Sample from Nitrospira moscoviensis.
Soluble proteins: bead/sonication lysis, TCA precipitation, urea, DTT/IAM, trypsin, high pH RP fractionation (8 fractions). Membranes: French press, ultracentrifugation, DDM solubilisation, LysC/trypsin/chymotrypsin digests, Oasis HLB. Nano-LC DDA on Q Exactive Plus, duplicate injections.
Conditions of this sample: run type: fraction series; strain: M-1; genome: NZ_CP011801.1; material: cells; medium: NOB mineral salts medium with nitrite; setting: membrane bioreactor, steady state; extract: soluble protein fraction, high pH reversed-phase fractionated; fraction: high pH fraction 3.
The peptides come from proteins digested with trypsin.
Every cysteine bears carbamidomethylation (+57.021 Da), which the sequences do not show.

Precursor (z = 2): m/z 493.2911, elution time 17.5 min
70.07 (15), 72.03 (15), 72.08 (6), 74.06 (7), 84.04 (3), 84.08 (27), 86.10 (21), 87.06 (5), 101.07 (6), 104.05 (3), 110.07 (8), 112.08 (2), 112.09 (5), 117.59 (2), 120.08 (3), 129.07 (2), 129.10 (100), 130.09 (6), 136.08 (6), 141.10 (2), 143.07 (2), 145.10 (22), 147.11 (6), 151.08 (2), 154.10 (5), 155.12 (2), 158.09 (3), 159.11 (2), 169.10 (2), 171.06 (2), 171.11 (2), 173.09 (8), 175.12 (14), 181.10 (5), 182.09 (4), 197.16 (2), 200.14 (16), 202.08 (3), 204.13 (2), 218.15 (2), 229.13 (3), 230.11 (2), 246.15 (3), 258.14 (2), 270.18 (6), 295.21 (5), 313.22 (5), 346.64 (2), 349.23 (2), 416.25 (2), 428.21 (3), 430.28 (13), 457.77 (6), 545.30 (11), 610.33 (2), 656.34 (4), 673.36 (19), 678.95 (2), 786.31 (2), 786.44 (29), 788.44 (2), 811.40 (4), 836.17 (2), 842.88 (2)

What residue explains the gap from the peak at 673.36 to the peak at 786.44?
The distance between the peaks is 113.08, which fits the residue mass of leucine or isoleucine (L/I), 113.08.

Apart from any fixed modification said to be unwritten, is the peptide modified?
No.

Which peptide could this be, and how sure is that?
{"AKLQDAIAR": "near certain"}

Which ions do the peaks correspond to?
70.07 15 unassigned
72.03 15 unassigned
72.08 6 unassigned
74.06 7 unassigned
84.04 3 immonium Q-NH3
84.08 27 immonium K-NH3
86.10 21 immonium L/I
87.06 5 unassigned
101.07 6 immonium Q
104.05 3 unassigned
110.07 8 unassigned
112.08 2 unassigned
112.09 5 immonium R-NH3
117.59 2 unassigned
120.08 3 unassigned
129.07 2 unassigned
129.10 100 unassigned
130.09 6 unassigned
136.08 6 unassigned
141.10 2 unassigned
143.07 2 unassigned
145.10 22 unassigned
147.11 6 unassigned
151.08 2 unassigned
154.10 5 unassigned
155.12 2 unassigned
158.09 3 y1-NH3
159.11 2 unassigned
169.10 2 unassigned
171.06 2 unassigned
171.11 2 unassigned
173.09 8 unassigned
175.12 14 y1
181.10 5 unassigned
182.09 4 unassigned
197.16 2 unassigned
200.14 16 b2
202.08 3 unassigned
204.13 2 unassigned
218.15 2 unassigned
229.13 3 y2-NH3
230.11 2 unassigned
246.15 3 y2
258.14 2 unassigned
270.18 6 unassigned
295.21 5 b3-H2O
313.22 5 b3
346.64 2 unassigned
349.23 2 unassigned
416.25 2 unassigned
428.21 3 internal LQDA
430.28 13 y4
457.77 6 y8^2
545.30 11 y5
610.33 2 unassigned
656.34 4 y6-NH3
673.36 19 y6
678.95 2 unassigned
786.31 2 unassigned
786.44 29 y7
788.44 2 unassigned
811.40 4 unassigned
836.17 2 unassigned
842.88 2 unassigned